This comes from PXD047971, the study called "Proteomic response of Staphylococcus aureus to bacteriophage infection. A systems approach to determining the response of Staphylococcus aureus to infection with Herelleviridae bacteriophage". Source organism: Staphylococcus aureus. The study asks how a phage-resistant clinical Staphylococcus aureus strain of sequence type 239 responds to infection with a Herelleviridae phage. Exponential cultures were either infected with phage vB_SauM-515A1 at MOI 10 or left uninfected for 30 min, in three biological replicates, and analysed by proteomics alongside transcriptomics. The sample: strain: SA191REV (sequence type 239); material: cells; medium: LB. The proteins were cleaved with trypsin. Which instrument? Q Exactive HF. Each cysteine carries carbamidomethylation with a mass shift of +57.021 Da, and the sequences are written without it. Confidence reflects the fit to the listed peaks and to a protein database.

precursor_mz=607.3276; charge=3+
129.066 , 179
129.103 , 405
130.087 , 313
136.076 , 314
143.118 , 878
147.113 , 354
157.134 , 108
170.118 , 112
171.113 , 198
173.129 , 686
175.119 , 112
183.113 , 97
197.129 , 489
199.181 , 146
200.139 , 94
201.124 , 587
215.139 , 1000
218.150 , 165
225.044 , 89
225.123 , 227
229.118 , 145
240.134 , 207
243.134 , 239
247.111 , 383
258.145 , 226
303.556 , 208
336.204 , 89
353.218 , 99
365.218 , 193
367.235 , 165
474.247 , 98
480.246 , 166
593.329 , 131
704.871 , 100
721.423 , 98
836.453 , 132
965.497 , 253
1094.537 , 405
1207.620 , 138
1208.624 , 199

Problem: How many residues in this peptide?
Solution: The peptide has 16 residues.

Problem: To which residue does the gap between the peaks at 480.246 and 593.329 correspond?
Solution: A residue mass of 113.084, that of leucine or isoleucine (L/I), matches the observed gap of 113.083.

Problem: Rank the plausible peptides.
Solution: EIGISLLEEDKIDFAK, near certain, 99%

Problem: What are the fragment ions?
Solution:
129.10,y1-H2O
130.09,y1-NH3
143.12,IG-CO internal
147.11,y1
171.11,IG internal
183.11,y3++
200.14,y2-H2O
201.12,y2-NH3
215.14,a2
218.15,y2
225.12,b2-H2O
229.12,ID internal
240.13,GIS-H2O internal
243.13,b2
258.15,GIS internal
365.22,y3
474.25,y8-H2O++
480.25,y4
593.33,y5
721.42,y6
836.45,y7
965.50,y8
1094.54,y9
1207.62,y10
1208.62,y10 13C

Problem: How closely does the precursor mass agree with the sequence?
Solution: theoretical_mz=607.3278; error=-0.3 ppm.

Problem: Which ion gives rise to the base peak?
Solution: m/z 215.139 represents a2, namely the first 2 residues (EI), charge 1+, minus CO.